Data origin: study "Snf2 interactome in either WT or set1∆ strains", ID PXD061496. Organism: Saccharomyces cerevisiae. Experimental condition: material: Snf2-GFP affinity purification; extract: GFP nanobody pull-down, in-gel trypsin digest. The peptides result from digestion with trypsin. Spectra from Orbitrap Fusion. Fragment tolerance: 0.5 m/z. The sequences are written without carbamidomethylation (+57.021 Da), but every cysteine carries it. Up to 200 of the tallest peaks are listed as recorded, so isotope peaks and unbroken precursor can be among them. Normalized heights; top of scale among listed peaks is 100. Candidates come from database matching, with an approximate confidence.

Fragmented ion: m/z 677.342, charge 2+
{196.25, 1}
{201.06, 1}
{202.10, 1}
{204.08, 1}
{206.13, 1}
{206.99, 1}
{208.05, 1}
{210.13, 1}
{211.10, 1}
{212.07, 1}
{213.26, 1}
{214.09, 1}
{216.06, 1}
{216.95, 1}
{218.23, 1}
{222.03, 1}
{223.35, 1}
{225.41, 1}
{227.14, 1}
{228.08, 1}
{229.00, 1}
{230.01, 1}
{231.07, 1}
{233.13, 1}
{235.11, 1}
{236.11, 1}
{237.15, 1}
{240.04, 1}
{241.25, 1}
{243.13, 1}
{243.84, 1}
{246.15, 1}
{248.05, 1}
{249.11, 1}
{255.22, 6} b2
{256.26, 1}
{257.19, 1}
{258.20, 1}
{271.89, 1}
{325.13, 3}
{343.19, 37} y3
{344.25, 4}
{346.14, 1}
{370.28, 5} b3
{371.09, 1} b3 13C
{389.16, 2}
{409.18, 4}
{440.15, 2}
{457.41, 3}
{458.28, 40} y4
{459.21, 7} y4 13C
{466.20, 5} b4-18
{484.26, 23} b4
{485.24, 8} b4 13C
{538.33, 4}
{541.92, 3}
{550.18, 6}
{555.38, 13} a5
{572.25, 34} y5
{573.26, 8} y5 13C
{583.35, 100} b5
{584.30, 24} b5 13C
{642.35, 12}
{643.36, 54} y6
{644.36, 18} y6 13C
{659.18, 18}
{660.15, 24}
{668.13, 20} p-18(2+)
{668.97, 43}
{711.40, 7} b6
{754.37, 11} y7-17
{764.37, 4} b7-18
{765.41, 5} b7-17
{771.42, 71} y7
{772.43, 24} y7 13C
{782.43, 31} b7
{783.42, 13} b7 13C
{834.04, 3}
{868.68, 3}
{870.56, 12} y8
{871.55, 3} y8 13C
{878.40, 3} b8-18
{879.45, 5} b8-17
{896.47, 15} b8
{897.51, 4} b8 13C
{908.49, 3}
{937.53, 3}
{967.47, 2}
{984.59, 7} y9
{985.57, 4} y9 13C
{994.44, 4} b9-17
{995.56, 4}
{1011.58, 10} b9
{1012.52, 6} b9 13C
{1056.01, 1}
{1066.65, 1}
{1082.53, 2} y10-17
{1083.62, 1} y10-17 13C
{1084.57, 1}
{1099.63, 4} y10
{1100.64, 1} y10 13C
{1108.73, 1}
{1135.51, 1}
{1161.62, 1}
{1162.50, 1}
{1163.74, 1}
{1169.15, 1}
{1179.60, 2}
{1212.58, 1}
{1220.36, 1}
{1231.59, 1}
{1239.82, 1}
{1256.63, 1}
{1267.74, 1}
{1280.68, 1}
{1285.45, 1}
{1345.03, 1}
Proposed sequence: (fo)-LLDNVQANDPAR
Reliability: good, 90%
Other candidates: none found
Theoretical neutral mass: 1352.6684 Da; Matched intensity: 79%; Bonds covered: 8 of 11; Precursor neutral mass: 1352.669 Da